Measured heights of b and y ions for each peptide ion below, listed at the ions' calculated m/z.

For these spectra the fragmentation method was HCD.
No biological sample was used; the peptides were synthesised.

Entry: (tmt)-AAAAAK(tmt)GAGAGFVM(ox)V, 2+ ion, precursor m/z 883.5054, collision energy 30
1501.8892 | 2.0 b13; 1465.8035 | 1.0 y14; 1402.8207 | 6.0 b12; 1394.7664 | 2.0 y13; 1323.7292 | 2.0 y12;
1255.7523 | 3.0 b11; 1252.6921 | 2.0 y11; 1198.7308 | 4.0 b10; 1181.6550 | 2.0 y10; 1127.6937 | 3.0 b9;
1070.6722 | 6.0 b8; 999.6351 | 4.0 b7; 942.6136 | 8.0 b6; 824.9659 | 25.0 b14²⁺; 824.3971 | 2.0 y9;
751.4482 | 100.0 b13²⁺; 701.9140 | 83.0 b12²⁺; 628.3798 | 30.0 b11²⁺; 599.8691 | 21.0 b10²⁺; 585.3558 | 10.0 b5;
568.2800 | 2.0 y5; 564.3505 | 8.0 b9²⁺; 535.8398 | 14.0 b8²⁺; 514.3187 | 13.0 b4; 511.2585 | 1.0 y4;
500.3212 | 5.0 b7²⁺; 443.2816 | 17.0 b3; 372.2444 | 18.0 b2; 364.1901 | 11.0 y3; 301.2073 | 20.0 b1;
265.1216 | 22.0 y2

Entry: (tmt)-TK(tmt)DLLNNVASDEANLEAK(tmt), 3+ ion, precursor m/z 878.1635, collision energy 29
1829.9806 | 4.0 y15; 1629.9213 | 2.0 b11; 1603.8125 | 3.0 y13; 1489.7695 | 4.0 y12; 1427.8622 | 7.0 b9;
1375.7267 | 4.0 y11; 1356.8251 | 8.0 b8; 1276.6582 | 42.0 y10; 1257.7567 | 10.0 b7; 1205.6211 | 35.0 y9;
1151.6364 | 1.0 y17²⁺; 1143.7137 | 8.0 b6; 1129.1074 | 3.0 b17²⁺; 1118.5891 | 15.0 y8; 1093.5889 | 10.0 b16²⁺;
1029.0676 | 13.0 b15²⁺; 1003.5621 | 16.0 y7; 973.0074 | 20.0 y16²⁺; 972.5256 | 28.0 b14²⁺; 916.5868 | 4.0 b4;
915.4940 | 26.0 y15²⁺; 879.9855 | 41.0 b12²⁺; 874.5195 | 28.0 y6; 815.4642 | 46.0 b11²⁺; 803.4824 | 42.0 y5;
757.9507 | 16.0 b10²⁺; 714.4348 | 59.0 b9²⁺; 689.4395 | 23.0 y4; 678.9162 | 75.0 b8²⁺; 629.3820 | 100.0 b7²⁺;
576.3555 | 46.0 y3; 572.3605 | 25.0 b6²⁺; 515.3391 | 15.0 b5²⁺; 458.7970 | 10.0 b4²⁺; 447.3128 | 44.0 y2;
402.2550 | 41.0 b3²⁺; 376.2757 | 24.0 y1; 344.7415 | 1.0 b2²⁺; 331.2179 | 2.0 b1

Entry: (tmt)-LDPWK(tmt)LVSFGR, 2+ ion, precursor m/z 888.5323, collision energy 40
1433.8103 | 5.0 y10; 1318.7833 | 94.0 y9; 1221.7306 | 4.0 y8; 1098.6711 | 5.0 b5; 1035.6512 | 9.0 y7;
741.4133 | 5.0 b4; 699.4315 | 4.0 b8²⁺; 678.3933 | 10.0 y6; 659.8953 | 64.0 y9²⁺; 655.9155 | 5.0 b7²⁺;
611.3689 | 3.0 y8²⁺; 606.3813 | 8.0 b6²⁺; 565.3093 | 7.0 y5; 549.8392 | 5.0 b5²⁺; 466.2408 | 12.0 y4;
458.2812 | 100.0 b2; 379.2088 | 4.0 y3; 343.2543 | 21.0 b1; 232.1404 | 4.0 y2; 175.1190 | 13.0 y1